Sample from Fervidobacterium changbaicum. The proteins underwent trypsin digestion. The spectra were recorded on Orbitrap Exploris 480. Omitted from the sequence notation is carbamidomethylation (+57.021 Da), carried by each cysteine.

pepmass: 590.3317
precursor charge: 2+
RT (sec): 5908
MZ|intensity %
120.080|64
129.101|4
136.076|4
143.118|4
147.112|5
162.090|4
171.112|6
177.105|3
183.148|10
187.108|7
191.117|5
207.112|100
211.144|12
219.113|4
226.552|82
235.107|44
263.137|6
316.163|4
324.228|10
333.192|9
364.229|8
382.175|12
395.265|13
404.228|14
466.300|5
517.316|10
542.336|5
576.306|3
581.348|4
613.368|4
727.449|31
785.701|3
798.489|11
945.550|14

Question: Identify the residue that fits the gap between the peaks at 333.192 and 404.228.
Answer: Measured gap 71.036 versus residue mass 71.037: a match to alanine (A).

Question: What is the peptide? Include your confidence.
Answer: SFFAPLIAWK
Confidence: 99%

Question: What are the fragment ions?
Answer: immonium F = 120.08, y1-H2O = 129.10, y1 = 147.11, int. PL-CO = 183.15, int. FA-CO = 191.12, a2 = 207.11, int. PL = 211.14, int. FA = 219.11, b2 = 235.11, y2-NH3 = 316.16, int. PLI = 324.23, y2 = 333.19, y6²⁺ = 364.23, b3 = 382.18, int. APLI = 395.27, y3 = 404.23, y4 = 517.32, y5-NH3 = 613.37, y6 = 727.45, y7 = 798.49, y8 = 945.55

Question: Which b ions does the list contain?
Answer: b2 and b3.

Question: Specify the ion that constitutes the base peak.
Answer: The peak at m/z 207.112 comes from a2, that is, the first 2 residues (SF), charge 1+, minus CO.

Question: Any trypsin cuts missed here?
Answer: No site was missed.

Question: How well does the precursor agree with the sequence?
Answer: The calculated value is m/z 590.3317, and the resulting error is 0.0 ppm.